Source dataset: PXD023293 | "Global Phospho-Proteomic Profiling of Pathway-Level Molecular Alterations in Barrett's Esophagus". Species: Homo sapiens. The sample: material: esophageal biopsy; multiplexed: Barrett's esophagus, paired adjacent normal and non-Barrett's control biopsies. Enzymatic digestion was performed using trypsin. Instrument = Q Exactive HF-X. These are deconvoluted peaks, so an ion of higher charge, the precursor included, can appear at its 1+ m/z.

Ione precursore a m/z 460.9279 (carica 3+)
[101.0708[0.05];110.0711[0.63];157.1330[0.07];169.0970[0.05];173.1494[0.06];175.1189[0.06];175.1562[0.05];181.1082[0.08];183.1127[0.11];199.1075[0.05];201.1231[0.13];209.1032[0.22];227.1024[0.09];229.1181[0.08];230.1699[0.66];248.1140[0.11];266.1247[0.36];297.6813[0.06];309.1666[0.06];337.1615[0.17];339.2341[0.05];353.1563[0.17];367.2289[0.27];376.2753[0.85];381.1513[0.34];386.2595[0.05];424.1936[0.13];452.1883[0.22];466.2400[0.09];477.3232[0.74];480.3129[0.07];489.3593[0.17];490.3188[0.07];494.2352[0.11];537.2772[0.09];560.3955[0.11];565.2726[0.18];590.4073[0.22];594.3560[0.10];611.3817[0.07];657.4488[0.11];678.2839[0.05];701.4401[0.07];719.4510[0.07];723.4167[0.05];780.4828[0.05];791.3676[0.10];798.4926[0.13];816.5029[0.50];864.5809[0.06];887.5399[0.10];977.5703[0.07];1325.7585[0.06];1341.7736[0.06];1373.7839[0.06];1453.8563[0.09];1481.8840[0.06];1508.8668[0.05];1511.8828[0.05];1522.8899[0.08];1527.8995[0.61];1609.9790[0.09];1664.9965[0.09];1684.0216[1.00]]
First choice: LDGAHAPELTK(tmt)
P(correct): 0.99
PTMs: a TMT 6/10/11-plex tag on K11
Monoisotopic mass: 1379.7612 Da
Precursor error: +0.5 ppm
Bond coverage: 7 of 10
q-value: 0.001
From protein: Glutaredoxin-3 (GLRX3, O76003)
Protein positions: 100-110
Protein's organism: Homo sapiens
Neutral mass: 1379.762 Da
Marked peaks: {"Imm-H": 110.0711, "a(2)": 201.1231, "b(2)": 229.1181, "intact tag": 230.1699, "internal GAH": 266.1247, "internal GAHA": 337.1615, "y(1)": 376.2753, "internal DGAH": 381.1513, "a(5)": 466.2400, "y(2)": 477.3232, "b(5)": 494.2352, "a(6)": 537.2772, "b(6)": 565.2726, "y(3)": 590.4073, "y(4)-H2O": 701.4401, "y(4)": 719.4510, "b(8)": 791.3676, "y(5)-H2O": 798.4926, "y(5)": 816.5029, "y(6)": 887.5399}